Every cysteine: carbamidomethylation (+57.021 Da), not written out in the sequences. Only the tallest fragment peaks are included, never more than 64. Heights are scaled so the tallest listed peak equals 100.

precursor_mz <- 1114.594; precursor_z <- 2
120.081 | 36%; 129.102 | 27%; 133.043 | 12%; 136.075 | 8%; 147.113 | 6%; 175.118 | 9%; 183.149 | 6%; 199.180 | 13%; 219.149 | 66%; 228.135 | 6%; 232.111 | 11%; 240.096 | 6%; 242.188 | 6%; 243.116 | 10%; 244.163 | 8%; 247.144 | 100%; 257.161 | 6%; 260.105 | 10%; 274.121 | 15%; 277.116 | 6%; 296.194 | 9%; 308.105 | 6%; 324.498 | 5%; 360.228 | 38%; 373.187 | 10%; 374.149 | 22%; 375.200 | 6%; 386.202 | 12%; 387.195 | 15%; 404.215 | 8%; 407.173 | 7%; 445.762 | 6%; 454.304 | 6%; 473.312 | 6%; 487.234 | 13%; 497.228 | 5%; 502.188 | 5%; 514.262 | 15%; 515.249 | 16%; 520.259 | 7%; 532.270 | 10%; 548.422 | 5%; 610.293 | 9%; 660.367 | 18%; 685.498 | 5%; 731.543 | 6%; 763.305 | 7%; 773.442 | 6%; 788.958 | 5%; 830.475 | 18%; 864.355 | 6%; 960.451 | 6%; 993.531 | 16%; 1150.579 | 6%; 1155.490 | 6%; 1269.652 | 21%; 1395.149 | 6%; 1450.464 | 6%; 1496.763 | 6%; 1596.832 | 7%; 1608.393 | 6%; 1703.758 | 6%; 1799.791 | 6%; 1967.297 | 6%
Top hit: FVIICVNIFEYGLKQQEK - 0.99
Mods: only the fixed ones
Matched intensity: 71%
Assigned peaks:
- 120.08: imm. F
- 129.10: y1-18
- 133.04: imm. C(cam)
- 136.08: imm. Y
- 147.11: y1
- 219.15: a2
- 228.14: internal NI
- 232.11: internal CV-28
- 242.19: internal LK
- 247.14: b2
- 257.16: internal KQ
- 260.11: internal CV
- 274.12: internal IC
- 277.12: internal FE
- 360.23: b3
- 373.19: internal ICV
- 374.15: internal CVN
- 375.20: internal NIF
- 386.20: y3-18
- 404.22: y3
- 473.31: b4
- 487.23: internal ICVN
- 514.26: y4-18
- 515.25: y4-17
- 532.27: y4
- 660.37: y5
- 773.44: y6
- 830.48: y7
- 993.53: y8
- 1269.65: y10
- 1496.76: y12

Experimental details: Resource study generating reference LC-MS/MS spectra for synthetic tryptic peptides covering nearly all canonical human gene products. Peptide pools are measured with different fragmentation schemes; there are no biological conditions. Recorded for this sample: run type: standard. Fragmentation = HCD. The sample consists of synthetic peptides.